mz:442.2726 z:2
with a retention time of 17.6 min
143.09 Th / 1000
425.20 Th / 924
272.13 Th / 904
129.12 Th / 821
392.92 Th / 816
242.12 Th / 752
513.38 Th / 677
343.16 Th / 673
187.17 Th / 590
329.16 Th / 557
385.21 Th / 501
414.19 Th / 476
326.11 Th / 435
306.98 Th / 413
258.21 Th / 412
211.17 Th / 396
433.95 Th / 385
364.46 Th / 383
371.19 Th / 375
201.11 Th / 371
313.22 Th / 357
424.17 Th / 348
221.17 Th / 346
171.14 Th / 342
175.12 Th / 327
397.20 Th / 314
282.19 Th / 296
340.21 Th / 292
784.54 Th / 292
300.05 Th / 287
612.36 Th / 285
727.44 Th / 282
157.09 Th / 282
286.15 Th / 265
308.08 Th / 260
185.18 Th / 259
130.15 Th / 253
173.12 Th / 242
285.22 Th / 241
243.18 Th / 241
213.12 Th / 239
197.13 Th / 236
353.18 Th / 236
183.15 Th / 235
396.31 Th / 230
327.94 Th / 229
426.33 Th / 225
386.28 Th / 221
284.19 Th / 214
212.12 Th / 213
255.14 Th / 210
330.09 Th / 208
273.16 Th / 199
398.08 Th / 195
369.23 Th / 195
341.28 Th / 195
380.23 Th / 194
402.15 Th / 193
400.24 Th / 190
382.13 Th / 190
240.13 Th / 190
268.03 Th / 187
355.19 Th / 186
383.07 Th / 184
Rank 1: VGDVKLPR
Est. probability: 0.90
Mods: none | Theoretical neutral mass: 882.5287 Da | Neutral mass: 882.531 Da | Specificity: one end was not made by the enzyme | Order not fixed by the main ion series: D3-V4, L6-P7
Marked peaks: 175.12: y1 | 385.21: y3 | 513.38: y4 | 727.44: y6 | 364.46: y6 2+ | 784.54: y7 | 392.92: y7 2+ | 157.09: b2 | 371.19: b4 | 353.18: b4-H2O | 129.12: a2 | 255.14: y2-NH3 or b3-NH3 | 272.13: y2 or b3 | 306.98: y5 2+ or b6 2+ | 612.36: b6 or y5

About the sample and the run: The material is from Sus scrofa domesticus. Sample details: strain: Duroc; material: seminal plasma extracellular vesicles; method: nano-LC C18, Orbitrap Fusion Lumos, positive mode, data-dependent acquisition. Enzyme: trypsin. Tandem mass spectra were obtained by HCD. Expect fragment mass errors of up to 0.5 m/z.